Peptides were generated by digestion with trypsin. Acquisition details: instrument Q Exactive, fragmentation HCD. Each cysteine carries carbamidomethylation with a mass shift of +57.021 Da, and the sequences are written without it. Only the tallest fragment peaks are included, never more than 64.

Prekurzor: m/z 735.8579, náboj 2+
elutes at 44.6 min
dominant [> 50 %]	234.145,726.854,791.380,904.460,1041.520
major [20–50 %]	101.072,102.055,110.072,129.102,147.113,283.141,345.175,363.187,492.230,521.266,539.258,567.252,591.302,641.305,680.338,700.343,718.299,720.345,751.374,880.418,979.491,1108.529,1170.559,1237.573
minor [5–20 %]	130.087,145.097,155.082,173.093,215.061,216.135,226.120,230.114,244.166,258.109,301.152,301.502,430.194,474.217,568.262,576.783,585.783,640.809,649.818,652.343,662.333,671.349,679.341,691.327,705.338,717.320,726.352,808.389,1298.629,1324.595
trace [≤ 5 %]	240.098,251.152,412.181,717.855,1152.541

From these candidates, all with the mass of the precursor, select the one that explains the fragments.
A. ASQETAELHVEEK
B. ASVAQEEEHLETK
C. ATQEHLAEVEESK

Answer: C
Ion matches (b and y): 3 for A, 3 for B and 26 for C.

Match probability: 0.99
Interpreted peaks: 101.072 [immonium Q], 102.055 [immonium E], 110.072 [immonium H], 129.102 [y1-H2O], 130.087 [y1-NH3], 145.097 [a2], 147.113 [y1], 155.082 [b2-H2O], 173.093 [b2], 216.135 [y2-H2O], 230.114 [int TQ], 234.145 [y2], 240.098 [int QE-H2O], 251.152 [int HL], 258.109 [int QE], 283.141 [b3-H2O], 301.152 [b3], 345.175 [y3-H2O], 363.187 [y3], 412.181 [b4-H2O], 430.194 [b4], 474.217 [y4-H2O], 492.230 [y4], 521.266 [y9++], 539.258 [a5], 567.252 [b5], 576.783 [y10-H2O++], 585.783 [y10++], 591.302 [y5], 640.809 [y11-H2O++], 641.305 [y11-NH3++], 649.818 [y11++], 652.343 [a6], 662.333 [b6-H2O], 680.338 [b6], 691.327 [y12-H2O++], 700.343 [y12++], 720.345 [y6], 726.854 [precursor-H2O++], 751.374 [b7], 791.380 [y7], 880.418 [b8], 904.460 [y8], 979.491 [b9], 1041.520 [y9], 1108.529 [b10], 1152.541 [y10-H2O], 1170.559 [y10], 1237.573 [b11], 1298.629 [y11], 1324.595 [b12]